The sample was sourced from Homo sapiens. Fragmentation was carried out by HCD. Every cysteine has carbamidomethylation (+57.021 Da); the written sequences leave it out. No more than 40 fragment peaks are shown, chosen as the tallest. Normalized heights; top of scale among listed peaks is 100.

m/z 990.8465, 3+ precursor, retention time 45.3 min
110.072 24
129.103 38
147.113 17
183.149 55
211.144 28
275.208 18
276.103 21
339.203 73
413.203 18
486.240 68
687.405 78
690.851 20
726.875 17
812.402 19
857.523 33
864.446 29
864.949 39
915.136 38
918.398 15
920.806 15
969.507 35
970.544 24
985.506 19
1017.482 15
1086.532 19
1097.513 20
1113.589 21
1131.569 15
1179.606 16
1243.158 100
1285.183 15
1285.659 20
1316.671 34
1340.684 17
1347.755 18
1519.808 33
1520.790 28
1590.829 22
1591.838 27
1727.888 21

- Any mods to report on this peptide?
  Yes, the peptide carries oxidation on M4.

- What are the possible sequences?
  #1 PIQM(ox)PYGDVLIHAGDFTELGLPSEVKK (almost certain)

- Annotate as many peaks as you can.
  y1 (147.113), y2 (275.208), y6 (687.405), y8 (857.523), y12 (1347.755), y14 (1519.808), y15 (1590.829), y16 (1727.888), y16 2+ (864.446), y23 2+ (1243.158), y24 2+ (1316.671), y25 3+ (920.806), b2 (211.144), b3 (339.203), b4 (486.240), b8 (918.398), b9 (1017.482), b12 2+ (690.851), b15 2+ (812.402), y1-H2O (129.103), a2 (183.149), internal-QM(ox) (276.103), internal-PSEV (413.203), immonium H (110.072), y16 2+ 13C (864.949), y15 13C (1591.838)